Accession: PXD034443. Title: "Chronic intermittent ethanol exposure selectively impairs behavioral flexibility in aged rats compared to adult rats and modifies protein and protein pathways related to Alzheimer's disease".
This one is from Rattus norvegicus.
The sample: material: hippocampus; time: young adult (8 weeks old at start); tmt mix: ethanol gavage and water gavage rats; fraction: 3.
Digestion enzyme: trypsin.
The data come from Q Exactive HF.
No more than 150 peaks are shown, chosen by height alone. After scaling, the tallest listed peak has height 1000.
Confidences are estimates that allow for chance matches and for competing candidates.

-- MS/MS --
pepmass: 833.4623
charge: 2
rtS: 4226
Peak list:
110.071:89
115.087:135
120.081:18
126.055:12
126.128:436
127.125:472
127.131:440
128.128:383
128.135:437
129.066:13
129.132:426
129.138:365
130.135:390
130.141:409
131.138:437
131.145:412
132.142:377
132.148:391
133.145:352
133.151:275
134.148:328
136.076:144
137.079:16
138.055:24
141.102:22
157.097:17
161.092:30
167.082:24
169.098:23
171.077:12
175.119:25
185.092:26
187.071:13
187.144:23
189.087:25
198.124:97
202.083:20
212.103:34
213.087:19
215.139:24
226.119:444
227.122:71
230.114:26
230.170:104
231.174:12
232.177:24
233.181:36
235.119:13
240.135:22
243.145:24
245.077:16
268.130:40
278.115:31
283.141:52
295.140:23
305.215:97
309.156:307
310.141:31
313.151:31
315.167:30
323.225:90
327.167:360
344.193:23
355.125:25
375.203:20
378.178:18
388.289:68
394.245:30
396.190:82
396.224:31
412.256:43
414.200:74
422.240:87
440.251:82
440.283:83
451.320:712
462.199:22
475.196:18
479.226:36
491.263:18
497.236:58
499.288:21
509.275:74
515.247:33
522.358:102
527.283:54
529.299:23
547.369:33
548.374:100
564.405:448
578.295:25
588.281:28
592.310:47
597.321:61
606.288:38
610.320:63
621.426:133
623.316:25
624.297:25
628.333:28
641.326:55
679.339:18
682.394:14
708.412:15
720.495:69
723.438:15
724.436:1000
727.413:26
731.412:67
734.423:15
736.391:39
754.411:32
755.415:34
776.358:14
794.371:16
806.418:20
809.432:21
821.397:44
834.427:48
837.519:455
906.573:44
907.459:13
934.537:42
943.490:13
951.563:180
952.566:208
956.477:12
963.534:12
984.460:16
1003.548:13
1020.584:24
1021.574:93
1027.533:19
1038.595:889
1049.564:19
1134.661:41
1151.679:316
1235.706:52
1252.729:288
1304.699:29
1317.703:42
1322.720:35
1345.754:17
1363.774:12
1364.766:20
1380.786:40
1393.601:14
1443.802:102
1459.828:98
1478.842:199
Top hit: TSPQTLSNLC[Carbamidomethyl]LK[TMTpro] (almost certain)
Modifications: carbamidomethylation on C10 and a TMTpro tag on K12 | Elemental formula: C65[13C]7H125N17[15N]2O23S | Share of listed intensity explained: 80% | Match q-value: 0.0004 | Measured neutral mass: 1664.910 Da | Order not shown by the fragments: T1-S2
Fragment ions:
m/z 126.128: reporter ion
m/z 127.125: reporter ion
m/z 127.131: reporter ion
m/z 128.128: reporter ion
m/z 128.135: reporter ion
m/z 129.132: reporter ion
m/z 129.138: reporter ion
m/z 130.135: reporter ion
m/z 130.141: reporter ion
m/z 131.138: reporter ion
m/z 131.145: reporter ion
m/z 132.142: reporter ion
m/z 132.148: reporter ion
m/z 133.145: reporter ion
m/z 133.151: reporter ion
m/z 134.148: reporter ion
m/z 157.097: int(SP-CO)
m/z 161.092: a2
m/z 167.082: int(SP-H2O)
m/z 171.077: b2-H2O
m/z 185.092: int(SP)
m/z 187.144: int(TL-CO)
m/z 189.087: b2
m/z 198.124: int(PQ-CO)
m/z 202.083: int(SN)
m/z 212.103: int(QT-H2O)
m/z 215.139: int(TL)
m/z 226.119: int(PQ)
m/z 227.122: int(PQ) iso1
m/z 230.114: int(QT)
m/z 268.130: b3-H2O
m/z 295.140: int(SPQ-H2O)
m/z 305.215: whole tag
m/z 309.156: int(PQT-H2O)
m/z 313.151: int(SPQ)
m/z 315.167: int(LSN)
m/z 327.167: int(PQT)
m/z 396.190: b4-H2O
m/z 414.200: b4
m/z 440.251: int(PQTL)
m/z 451.320: y1
m/z 475.196: int(SNLC[Carbamidomethyl])
m/z 497.236: b5-H2O
m/z 515.247: b5
m/z 527.283: int(PQTLS)
m/z 564.405: y2
m/z 610.320: b6-H2O
m/z 628.333: b6
m/z 641.326: int(PQTLSN)
m/z 724.436: y3
m/z 837.519: y4
m/z 934.537: y5-NH3
m/z 951.563: y5
m/z 952.566: y5 iso1
m/z 1020.584: y6-H2O
m/z 1021.574: y6-NH3
m/z 1038.595: y6
m/z 1134.661: y7-NH3
m/z 1151.679: y7
m/z 1235.706: y8-NH3
m/z 1252.729: y8
m/z 1380.786: y9
m/z 1459.828: y10-H2O